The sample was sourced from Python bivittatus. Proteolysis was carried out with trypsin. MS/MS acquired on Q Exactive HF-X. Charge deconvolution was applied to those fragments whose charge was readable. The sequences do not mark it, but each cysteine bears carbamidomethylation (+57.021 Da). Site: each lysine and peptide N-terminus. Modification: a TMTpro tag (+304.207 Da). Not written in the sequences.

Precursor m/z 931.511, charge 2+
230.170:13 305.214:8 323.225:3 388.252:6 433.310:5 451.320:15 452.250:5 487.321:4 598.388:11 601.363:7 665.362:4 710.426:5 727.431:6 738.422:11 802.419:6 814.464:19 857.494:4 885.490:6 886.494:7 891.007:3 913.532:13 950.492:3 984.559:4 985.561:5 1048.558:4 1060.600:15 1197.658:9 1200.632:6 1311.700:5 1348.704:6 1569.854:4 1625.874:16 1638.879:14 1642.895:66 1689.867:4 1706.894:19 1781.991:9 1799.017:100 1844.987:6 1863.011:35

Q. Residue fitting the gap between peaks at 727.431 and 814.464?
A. They sit 87.033 apart, and that matches serine (S) (residue mass 87.032).

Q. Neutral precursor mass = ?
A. Evaluating 2 × (m/z − 1.00728) gives 1861.007 Da.

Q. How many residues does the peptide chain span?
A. 10 residues.

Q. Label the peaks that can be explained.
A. 305.214 is intact tag | 433.310 is y1-18 | 451.320 is y1 | 452.250 is b1 | 487.321 is b2-64 | 598.388 is y2 | 601.363 is b3-64 | 665.362 is b3 | 727.431 is y3 | 738.422 is b4-64 | 802.419 is b4 | 814.464 is y4 | 885.490 is b5-64 | 913.532 is y5 | 984.559 is b6-64 | 985.561 is b6-64 iso1 | 1048.558 is b6 | 1060.600 is y6 | 1197.658 is y7 | 1200.632 is b8-64 | 1311.700 is y8

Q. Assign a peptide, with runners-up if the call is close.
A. M[Oxidation]VNHFVSEFK
Chance of being right: 99%
Close rivals: none